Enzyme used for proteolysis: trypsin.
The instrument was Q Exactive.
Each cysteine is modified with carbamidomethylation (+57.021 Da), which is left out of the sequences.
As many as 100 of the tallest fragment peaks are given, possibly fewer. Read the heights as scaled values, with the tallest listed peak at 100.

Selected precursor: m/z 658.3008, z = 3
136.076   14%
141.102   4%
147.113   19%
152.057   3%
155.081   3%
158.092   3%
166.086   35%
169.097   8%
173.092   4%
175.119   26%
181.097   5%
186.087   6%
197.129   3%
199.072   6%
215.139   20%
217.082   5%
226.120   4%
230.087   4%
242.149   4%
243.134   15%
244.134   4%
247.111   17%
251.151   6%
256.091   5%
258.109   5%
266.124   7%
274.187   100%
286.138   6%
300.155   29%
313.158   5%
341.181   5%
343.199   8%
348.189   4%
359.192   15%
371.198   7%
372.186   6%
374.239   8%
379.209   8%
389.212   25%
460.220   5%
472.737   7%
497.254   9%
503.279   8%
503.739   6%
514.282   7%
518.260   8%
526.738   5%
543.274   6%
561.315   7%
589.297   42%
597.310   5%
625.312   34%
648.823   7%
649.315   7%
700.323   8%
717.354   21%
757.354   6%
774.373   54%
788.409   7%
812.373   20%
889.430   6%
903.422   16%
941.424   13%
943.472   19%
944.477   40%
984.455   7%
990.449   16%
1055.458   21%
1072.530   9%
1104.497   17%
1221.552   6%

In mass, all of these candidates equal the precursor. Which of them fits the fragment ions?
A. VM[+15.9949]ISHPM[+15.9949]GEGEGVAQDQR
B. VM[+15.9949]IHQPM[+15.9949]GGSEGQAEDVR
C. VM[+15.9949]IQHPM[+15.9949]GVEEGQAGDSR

The answer is VM[+15.9949]IHQPM[+15.9949]GGSEGQAEDVR, option B. Per candidate, the matched b and y ions number 2 for A, 14 for B and 5 for C.

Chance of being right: 0.99
Ion assignments: 175.119 y1, 274.187 y2, 389.212 y3, 518.260 y4, 589.297 y5, 717.354 y6, 774.373 y7, 903.422 y8, 990.449 y9, 1104.497 y11, 247.111 b2, 497.254 b4, 625.312 b5, 313.158 b5++, 158.092 y1-NH3, 372.186 y3-NH3, 700.323 y6-NH3, 757.354 y7-NH3, 561.315 b5-CH4SO, 526.738 b10-H2O++, 186.087 int. GQ, 199.072 int. SE-H2O, 217.082 int. SE, 226.120 int. QP, 251.151 int. IH, 266.124 int. HQ, 379.209 int. IHQ